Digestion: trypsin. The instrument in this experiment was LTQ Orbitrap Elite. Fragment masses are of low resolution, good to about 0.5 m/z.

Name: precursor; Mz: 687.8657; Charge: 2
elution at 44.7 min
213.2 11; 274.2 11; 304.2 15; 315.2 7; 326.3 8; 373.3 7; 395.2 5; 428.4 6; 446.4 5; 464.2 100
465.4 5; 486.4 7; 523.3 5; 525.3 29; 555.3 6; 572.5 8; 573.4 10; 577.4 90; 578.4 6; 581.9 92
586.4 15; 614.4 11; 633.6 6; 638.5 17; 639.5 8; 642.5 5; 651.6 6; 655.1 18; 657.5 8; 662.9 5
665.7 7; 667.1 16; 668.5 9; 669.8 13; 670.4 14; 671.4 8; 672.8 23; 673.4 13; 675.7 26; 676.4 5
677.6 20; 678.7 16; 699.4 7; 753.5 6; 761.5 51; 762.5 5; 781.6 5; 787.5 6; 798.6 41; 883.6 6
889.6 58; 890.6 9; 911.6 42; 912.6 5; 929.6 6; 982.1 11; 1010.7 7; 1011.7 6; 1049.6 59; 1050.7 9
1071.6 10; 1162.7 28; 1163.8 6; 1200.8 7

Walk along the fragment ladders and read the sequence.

Since the precursor at m/z 687.8657 has charge 2+, its neutral mass is 1373.717 Da.

We read the y series from the C-terminus, starting from water plus a proton (19.018):
y2 304.2: +285.2 = possibly E + R, or V + W (order not shown)
y3 464.2: +160.0 = C(+57.02)
y4 577.4: +113.2 = L/I
y6 761.5: +184.1 = possibly A + L/I, or P + S (order not shown)
y7 889.6: +128.1 = K/Q
y8 1049.6: +160.0 = C(+57.02)
y9 1162.7: +113.1 = L/I
MH+ exceeds the last y ion by 212.0, corresponding to possibly D + P, or L/I + V (order not shown)

b ladder, starting at 1.007 for a proton, read from the N-terminus:
b2 213.2: +212.2 = possibly D + P, or L/I + V (order not shown)
b3 326.3: +113.1 = L/I
b4 486.4: +160.1 = C(+57.02)
b5 614.4: +128.0 = K/Q
b7 798.6: +184.2 = possibly A + L/I, or P + S (order not shown)
b8 911.6: +113.0 = L/I
b9 1071.6: +160.0 = C(+57.02)
b10 1200.8: +129.2 = E
Between the last b ion and the whole peptide (MH+ - H2O): 155.9 = R

Result: [212.2]LC(cam)(K/Q)[184.2]LC(cam)ER, incomplete where a mass is shown. Read L as L or I.

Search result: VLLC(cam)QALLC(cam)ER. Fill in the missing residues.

- VL: calculated 212.152, observed 212.2
- AL: calculated 184.121, observed 184.2
Its calculated mass is 1373.716 Da, and the precursor gives 1373.717.

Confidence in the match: secure
Assigned peaks:
464.2 y3
581.9 y9^2
577.4 y4
1049.6 y8
889.6 y7
761.5 y6
911.6 b8
798.6 b7
525.3 y8^2
1162.7 y9
638.5 y10^2
586.4 a5
304.2 y2
673.4 y5-NH3
614.4 b5
213.2 b2
1071.6 b9
1050.7 y8 iso1
890.6 y7 iso1
326.3 b3
486.4 b4
1200.8 b10
1163.8 y9 iso1
883.6 a8
578.4 y4 iso1
912.6 b8 iso1
781.6 b7-NH3
465.4 y3 iso1
762.5 y6 iso1
446.4 y3-H2O